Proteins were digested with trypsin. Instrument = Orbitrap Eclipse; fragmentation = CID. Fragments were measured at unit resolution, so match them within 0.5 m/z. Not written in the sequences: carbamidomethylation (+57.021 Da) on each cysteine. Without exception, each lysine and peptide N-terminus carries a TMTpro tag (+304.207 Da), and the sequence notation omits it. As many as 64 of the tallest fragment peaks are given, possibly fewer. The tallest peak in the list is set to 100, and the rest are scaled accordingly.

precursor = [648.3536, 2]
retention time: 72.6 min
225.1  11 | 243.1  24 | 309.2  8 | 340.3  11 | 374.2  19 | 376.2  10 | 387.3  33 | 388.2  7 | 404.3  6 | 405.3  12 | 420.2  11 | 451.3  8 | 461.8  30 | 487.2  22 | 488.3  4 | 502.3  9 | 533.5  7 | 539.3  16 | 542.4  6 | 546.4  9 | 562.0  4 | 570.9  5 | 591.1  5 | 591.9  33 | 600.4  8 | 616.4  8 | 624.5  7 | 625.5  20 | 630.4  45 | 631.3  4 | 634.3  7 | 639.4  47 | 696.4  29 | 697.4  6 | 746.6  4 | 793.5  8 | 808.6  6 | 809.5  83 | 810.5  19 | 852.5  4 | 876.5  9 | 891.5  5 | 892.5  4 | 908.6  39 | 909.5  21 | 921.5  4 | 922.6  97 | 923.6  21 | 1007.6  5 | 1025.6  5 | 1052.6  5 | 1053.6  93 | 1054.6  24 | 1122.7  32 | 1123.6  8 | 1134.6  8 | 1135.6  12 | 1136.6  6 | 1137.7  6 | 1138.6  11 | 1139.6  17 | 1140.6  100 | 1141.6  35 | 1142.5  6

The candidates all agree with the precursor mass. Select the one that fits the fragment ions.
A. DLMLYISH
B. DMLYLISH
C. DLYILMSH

Answer: C (DLYILMSH). How many b and y ions does each candidate match? 6 for A, 5 for B and 12 for C.

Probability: 99%
Peak assignments: 225.1 = y2-H2O+, 243.1 = y2+, 374.2 = y3+, 420.2 = b1+, 487.2 = y4+, 488.3 = y4+ isotope, 533.5 = b2+, 600.4 = y5+, 639.4 = parent-H2O++, 696.4 = b3+, 697.4 = b3+ isotope, 809.5 = b4+, 810.5 = b4+ isotope, 876.5 = y7+, 922.6 = b5+, 923.6 = b5+ isotope, 1025.6 = a6+, 1053.6 = b6+, 1054.6 = b6+ isotope, 1122.7 = b7-H2O+, 1123.6 = b7-H2O+ isotope, 1140.6 = b7+, 1141.6 = b7+ isotope